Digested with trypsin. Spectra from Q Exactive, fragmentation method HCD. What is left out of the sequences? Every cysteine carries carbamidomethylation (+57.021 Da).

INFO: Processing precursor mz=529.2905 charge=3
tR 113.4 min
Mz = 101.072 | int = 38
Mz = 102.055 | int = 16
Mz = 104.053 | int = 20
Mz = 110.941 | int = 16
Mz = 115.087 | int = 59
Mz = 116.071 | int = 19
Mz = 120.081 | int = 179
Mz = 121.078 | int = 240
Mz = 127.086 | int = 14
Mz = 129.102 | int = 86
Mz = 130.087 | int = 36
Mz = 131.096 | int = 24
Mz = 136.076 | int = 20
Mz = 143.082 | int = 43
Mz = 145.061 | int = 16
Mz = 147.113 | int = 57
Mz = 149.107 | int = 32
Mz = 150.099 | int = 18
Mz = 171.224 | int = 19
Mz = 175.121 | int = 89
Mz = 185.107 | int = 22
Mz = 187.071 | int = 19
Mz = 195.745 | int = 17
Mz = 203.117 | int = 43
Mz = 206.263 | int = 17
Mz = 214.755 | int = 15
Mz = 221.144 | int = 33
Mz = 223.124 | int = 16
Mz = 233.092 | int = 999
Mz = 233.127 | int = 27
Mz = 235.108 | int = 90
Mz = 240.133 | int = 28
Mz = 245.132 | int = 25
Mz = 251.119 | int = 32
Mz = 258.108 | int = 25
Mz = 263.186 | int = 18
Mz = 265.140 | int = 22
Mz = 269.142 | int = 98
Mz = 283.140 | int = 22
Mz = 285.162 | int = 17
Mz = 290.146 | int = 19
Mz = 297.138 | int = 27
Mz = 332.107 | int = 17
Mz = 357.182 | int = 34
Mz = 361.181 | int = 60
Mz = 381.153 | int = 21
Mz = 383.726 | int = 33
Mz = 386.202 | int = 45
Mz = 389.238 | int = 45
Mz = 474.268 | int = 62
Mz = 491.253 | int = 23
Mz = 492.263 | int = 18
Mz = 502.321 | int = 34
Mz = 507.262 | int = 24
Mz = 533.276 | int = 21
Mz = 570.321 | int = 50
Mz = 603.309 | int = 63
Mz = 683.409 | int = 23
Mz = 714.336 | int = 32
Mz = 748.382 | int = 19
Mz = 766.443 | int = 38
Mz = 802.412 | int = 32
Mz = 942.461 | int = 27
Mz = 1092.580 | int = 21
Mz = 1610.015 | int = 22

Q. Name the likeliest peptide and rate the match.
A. KINVDLTAQELADR
Certainty: secure

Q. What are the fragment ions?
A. {"175.121": "y1 +R", "290.146": "y2 +D", "361.181": "y3 +A", "474.268": "y4 +L", "603.309": "y5 +E", "802.412": "y7 +AQ", "570.321": "b5", "683.409": "b6 +L", "714.336": "y6-NH3", "357.182": "y6-H2O 2+", "766.443": "b7-H2O", "383.726": "b7-H2O 2+", "101.072": "Imm-Q", "102.055": "Imm-E"}